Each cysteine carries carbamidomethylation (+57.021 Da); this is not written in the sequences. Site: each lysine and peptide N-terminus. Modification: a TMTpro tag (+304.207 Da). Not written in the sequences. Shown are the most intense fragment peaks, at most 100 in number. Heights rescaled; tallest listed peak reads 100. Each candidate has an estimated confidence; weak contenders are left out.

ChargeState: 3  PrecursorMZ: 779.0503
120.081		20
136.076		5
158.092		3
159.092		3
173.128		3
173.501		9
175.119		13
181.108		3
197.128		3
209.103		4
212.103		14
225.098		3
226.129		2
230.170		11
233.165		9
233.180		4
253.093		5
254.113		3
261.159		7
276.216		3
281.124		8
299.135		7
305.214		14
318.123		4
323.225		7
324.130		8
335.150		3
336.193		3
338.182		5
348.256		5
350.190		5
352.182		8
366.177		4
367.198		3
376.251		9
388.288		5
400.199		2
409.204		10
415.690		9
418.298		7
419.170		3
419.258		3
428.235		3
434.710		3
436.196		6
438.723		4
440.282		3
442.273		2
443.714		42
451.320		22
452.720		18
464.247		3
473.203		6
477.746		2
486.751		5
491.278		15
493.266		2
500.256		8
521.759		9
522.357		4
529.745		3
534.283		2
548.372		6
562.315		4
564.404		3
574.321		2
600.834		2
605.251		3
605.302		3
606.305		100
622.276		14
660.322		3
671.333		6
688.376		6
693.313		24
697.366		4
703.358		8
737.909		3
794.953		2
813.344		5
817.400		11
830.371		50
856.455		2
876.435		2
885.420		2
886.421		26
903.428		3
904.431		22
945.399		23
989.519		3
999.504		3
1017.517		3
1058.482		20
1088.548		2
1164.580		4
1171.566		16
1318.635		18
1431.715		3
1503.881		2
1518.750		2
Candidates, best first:
1) ADDPNSIFLIDHAWTCR [0.99]
Mods: only the fixed ones | Precursor mass error: -4.1 ppm | Explained intensity: 65% | Bonds covered: 16 of 16 | Protein's organism: Rattus norvegicus | Observed mass: 2334.129 Da | Residues the ladder does not order: none
Peak assignments:
  120.081 immonium F
  158.092 y1-NH3+
  159.092 immonium W
  175.119 y1+
  181.108 int. HA-CO
  209.103 int. HA
  212.103 int. PN
  225.098 int. DH-CO
  233.165 int. IF-CO
  253.093 int. DH
  261.159 int. IF
  281.124 int. PNS-H2O
  299.135 int. PNS
  305.214 cleaved tag
  318.123 y2-NH3+
  324.130 int. DHA
  335.150 y2+
  348.256 a1+
  366.177 int. IDH
  376.251 b1+
  415.690 y6++
  419.170 y3-NH3+
  436.196 y3+
  473.203 y7++
  491.278 b2+
  529.745 y8++
  605.251 y4-NH3+
  606.305 b3+
  622.276 y4+
  693.313 y5+
  703.358 b4+
  813.344 y6-NH3+
  817.400 b5+
  830.371 y6+
  876.435 a6+
  886.421 b6-H2O+
  904.431 b6+
  945.399 y7+
  989.519 a7+
  999.504 b7-H2O+
  1017.517 b7+
  1058.482 y8+
  1164.580 b8+
  1171.566 y9+
  1318.635 y10+
  1431.715 y11+
  1518.750 y12+

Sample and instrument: Material from Rattus norvegicus was analysed. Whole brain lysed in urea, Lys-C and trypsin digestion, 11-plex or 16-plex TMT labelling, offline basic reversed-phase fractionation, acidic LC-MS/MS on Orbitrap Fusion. Sample conditions: material: whole brain. Proteolytic enzyme: trypsin. Fragmentation by HCD; spectra measured on Orbitrap Fusion.